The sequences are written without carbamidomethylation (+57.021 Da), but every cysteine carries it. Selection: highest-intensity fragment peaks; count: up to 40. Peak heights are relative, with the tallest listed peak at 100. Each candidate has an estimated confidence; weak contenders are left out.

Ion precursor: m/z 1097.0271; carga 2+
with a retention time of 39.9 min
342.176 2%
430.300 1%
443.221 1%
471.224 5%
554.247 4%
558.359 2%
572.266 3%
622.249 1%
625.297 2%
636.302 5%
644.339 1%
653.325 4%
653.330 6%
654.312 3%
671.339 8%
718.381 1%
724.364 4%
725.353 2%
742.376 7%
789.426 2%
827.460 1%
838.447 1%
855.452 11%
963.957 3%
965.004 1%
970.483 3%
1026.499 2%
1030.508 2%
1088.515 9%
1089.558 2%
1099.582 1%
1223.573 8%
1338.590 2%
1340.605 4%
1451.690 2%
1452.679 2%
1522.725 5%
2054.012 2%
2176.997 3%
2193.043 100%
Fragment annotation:
342.176 b4
430.300 y4
443.221 a5
471.224 b5
554.247 b6-18
558.359 y5
572.266 b6
653.325 b7-18
654.312 b7-17
671.339 b7
718.381 y6
724.364 b8-18
725.353 b8-17
742.376 b8
789.426 y7
827.460 a9
838.447 b9-17
855.452 b9
970.483 b10
1088.515 p-17^2
1223.573 y11
1338.590 y12
1451.690 y13
1522.725 y14
2193.043 p
Top hit: GGNIETVAIDGDFDACQALVK
Reliability: firm, 99%
Alternatives: -
Mods: only the fixed ones | Calculated mass: 2192.0419 Da | Explained intensity: 84% | Backbone bonds with an ion: 11 of 20 | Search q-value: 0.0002 | Organism: Escherichia coli | Order not shown by the fragments: G1-I4, G11-D14, A18-K21

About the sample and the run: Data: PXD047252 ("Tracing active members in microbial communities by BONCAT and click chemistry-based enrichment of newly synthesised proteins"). Species listed for the study: Saccharomyces cerevisiae and Escherichia coli str. K-12 substr. W3110. Ball-mill lysis, acetone or methanol/chloroform protein extraction, click-chemistry biotin tagging, enrichment on amino acid-blocked streptavidin beads with DTT elution, FASP tryptic digestion; nanoLC timsTOF Pro in PASEF mode. Conditions of this sample: extract: newly synthesised protein eluate (amino acid-blocked streptavidin beads). Digestion protease: trypsin. Run on Bruker Daltonics timsTOF series.